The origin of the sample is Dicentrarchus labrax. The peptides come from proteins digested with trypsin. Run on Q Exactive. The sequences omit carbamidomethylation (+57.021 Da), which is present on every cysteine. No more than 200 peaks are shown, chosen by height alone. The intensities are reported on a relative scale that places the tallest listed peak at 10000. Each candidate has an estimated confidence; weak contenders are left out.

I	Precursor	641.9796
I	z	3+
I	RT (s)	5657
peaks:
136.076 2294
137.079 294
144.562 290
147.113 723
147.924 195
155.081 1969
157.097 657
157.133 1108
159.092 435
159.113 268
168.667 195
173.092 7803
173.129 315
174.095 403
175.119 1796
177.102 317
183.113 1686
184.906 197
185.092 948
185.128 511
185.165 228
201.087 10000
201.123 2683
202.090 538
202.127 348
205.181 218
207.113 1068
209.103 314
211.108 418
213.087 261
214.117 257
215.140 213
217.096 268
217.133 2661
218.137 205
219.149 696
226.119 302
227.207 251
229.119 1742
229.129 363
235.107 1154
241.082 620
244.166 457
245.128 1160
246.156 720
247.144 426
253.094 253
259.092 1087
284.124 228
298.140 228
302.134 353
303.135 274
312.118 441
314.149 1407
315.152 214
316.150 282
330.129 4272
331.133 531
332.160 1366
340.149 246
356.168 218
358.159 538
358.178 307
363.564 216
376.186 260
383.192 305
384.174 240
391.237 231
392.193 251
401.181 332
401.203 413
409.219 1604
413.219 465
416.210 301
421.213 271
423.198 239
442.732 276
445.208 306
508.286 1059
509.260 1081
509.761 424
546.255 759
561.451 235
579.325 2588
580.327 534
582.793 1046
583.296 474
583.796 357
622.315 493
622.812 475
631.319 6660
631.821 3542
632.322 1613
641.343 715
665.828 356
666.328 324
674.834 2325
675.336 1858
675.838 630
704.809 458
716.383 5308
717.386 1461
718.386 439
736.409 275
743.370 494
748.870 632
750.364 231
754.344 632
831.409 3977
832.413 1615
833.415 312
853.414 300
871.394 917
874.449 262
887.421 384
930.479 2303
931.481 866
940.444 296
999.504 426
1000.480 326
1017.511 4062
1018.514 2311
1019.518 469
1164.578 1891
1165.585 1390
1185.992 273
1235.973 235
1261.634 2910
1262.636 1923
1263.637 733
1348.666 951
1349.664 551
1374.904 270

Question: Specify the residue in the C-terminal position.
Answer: Arginine, symbol R.

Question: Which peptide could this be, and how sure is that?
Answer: AEEVFSPFSVDHAVYAR
P(correct): 0.99
Could also be: none

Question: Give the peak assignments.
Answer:
imm(Y): 136.08
imm(Y) M+1: 137.08
SP-CO internal: 157.10
a2: 173.09
a2 M+1: 174.10
y1: 175.12
SP internal: 185.09
b2: 201.09
EV-CO internal: 201.12
b2 M+1: 202.09
EV-CO internal M+1: 202.13
FS-CO internal: 207.11
HA internal: 209.10
EV-H2O internal: 211.11
FS-H2O internal: 217.10
PF-CO internal: 217.13
PF-CO internal M+1: 218.14
VF-CO internal: 219.15
EV internal: 229.12
y2-NH3: 229.13
FS internal: 235.11
EE-H2O internal: 241.08
PF internal: 245.13
y2: 246.16
VF internal: 247.14
DH internal: 253.09
EE internal: 259.09
a3: 302.13
b3-H2O: 312.12
FSP-H2O internal: 314.15
FSP-H2O internal M+1: 315.15
b3: 330.13
b3 M+1: 331.13
FSP internal: 332.16
EEV-H2O internal: 340.15
EEV internal: 358.16
EVF-H2O internal: 358.18
EVF internal: 376.19
y3-NH3: 392.19
y3: 409.22
y7 2+: 416.21
VDHA internal: 423.20
y4: 508.29
y9 2+: 509.26
y9 2+ M+1: 509.76
PFSVD internal: 546.26
y5: 579.33
y5 M+1: 580.33
y10 2+: 582.79
y10 2+ M+1: 583.30
y10 2+ M+2: 583.80
y11-H2O 2+: 622.32
y11-H2O 2+ M+1: 622.81
y11 2+: 631.32
y11 2+ M+1: 631.82
y11 2+ M+2: 632.32
y12-H2O 2+: 665.83
y12-H2O 2+ M+1: 666.33
y12 2+: 674.83
y12 2+ M+1: 675.34
y12 2+ M+2: 675.84
y6: 716.38
y6 M+1: 717.39
y6 M+2: 718.39
y7: 831.41
y7 M+1: 832.41
y7 M+2: 833.42
y15-H2O 2+: 853.41
y8: 930.48
y8 M+1: 931.48
y9-H2O: 999.50
y9-NH3: 1000.48
y9: 1017.51
y9 M+1: 1018.51
y9 M+2: 1019.52
y10: 1164.58
y10 M+1: 1165.59
y11: 1261.63
y11 M+1: 1262.64
y11 M+2: 1263.64
y12: 1348.67
y12 M+1: 1349.66

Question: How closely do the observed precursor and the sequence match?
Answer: Calculated m/z: 641.9794; error: +0.4 ppm.

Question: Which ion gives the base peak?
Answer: The ion b2 accounts for m/z 201.087: the first 2 residues (AE), charge 1+.

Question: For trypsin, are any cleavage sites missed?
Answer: Zero.